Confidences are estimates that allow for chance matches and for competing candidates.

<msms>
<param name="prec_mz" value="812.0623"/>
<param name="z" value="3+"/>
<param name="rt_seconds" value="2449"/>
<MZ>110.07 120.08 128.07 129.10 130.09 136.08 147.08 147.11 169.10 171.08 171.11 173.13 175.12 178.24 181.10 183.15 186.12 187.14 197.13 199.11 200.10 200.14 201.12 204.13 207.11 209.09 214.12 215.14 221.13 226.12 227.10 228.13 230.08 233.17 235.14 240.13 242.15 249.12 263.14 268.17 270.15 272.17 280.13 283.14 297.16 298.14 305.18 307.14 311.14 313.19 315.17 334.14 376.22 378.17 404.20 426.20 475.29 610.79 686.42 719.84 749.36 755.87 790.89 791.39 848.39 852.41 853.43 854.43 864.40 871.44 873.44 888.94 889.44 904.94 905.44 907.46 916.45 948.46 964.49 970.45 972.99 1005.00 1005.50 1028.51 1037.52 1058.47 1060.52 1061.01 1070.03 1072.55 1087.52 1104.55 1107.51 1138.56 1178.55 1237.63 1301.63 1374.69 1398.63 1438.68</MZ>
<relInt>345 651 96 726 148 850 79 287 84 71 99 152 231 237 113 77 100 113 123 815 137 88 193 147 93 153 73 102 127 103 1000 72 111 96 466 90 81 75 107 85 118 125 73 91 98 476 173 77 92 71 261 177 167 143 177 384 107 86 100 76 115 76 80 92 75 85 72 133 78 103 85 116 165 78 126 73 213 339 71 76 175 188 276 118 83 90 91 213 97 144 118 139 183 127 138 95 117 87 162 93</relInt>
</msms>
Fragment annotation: 147.11 (y1+ +K) | 204.13 (y2+ +G) | 305.18 (y3+ +T) | 376.22 (y4+ +A) | 475.29 (y5+ +V) | 1138.56 (y10+) | 1301.63 (y11+ +Y) | 1438.68 (y12+ +H) | 719.84 (y12++) | 790.89 (y14++ +AA) | 848.39 (y15++ +D) | 904.94 (y16++ +L) | 948.46 (y17++ +S) | 1005.00 (y18++ +I) | 1104.55 (y20++ +AQ) | 227.10 (b2+ +(+26.02)-EA) | 298.14 (b3+ +A) | 426.20 (b4+ +Q) | 854.43 (b8+) | 129.10 (y1-H2O+) | 130.09 (y1-NH3+) | 186.12 (y2-H2O+) | 686.42 (y7-CH4SO+) | 1237.63 (y11-CH4SO+) | 1374.69 (y12-CH4SO+) | 916.45 (y17-CH4SO++) | 972.99 (y18-CH4SO++) | 1060.52 (y19-NH3++) | 1072.55 (y20-CH4SO++) | 209.09 (b2-H2O+) | 280.13 (b3-H2O+) | 907.46 (b9-H2O+) | 1107.51 (b20-NH3++) | 128.07 (a1+) | 199.11 (a2+) | 270.15 (a3+) | 171.11 (internal VA) | 173.13 (internal IS-CO) | 200.10 (internal AQ) | 201.12 (internal IS) | 242.15 (internal QI) | 313.19 (internal AQI) | 110.07 (imm(H)) | 136.08 (imm(Y)) | 791.39 (y14++ isotope) | 905.44 (y16++ isotope) | 1005.50 (y18++ isotope) | 1061.01 (y19-NH3++ isotope)
Best hit: (+26.02)-EAAQISLDAAHYLC(+57.02)DKM(+15.99)VATGK (prob. 90%)
Mods: an acetaldehyde adduct on the N-terminus, carbamidomethylation on C14 and oxidation on M17
Calculated mass: 2433.1668 Da
Precursor error: -0.7 ppm
Protein: Probable glycine dehydrogenase (decarboxylating) subunit 1 (gcvPA, A0A2G9IEW3)
Residues: 352-373
Species: Prevotella intermedia

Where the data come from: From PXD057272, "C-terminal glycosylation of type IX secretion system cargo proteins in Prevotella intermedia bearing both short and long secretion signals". Derived from Prevotella intermedia ATCC 25611 = DSM 20706. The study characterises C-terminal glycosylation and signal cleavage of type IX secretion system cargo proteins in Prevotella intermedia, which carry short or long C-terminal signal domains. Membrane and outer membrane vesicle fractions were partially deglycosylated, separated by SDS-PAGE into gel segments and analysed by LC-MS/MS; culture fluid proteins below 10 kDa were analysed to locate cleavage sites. Sample details: strain: ATCC 25611; medium: brain-heart infusion and tryptic soy broth with hemin, vitamin K and cysteine; time: 24 h growth. Protease for the digest: trypsin. Instrument for these spectra: Orbitrap Fusion Lumos.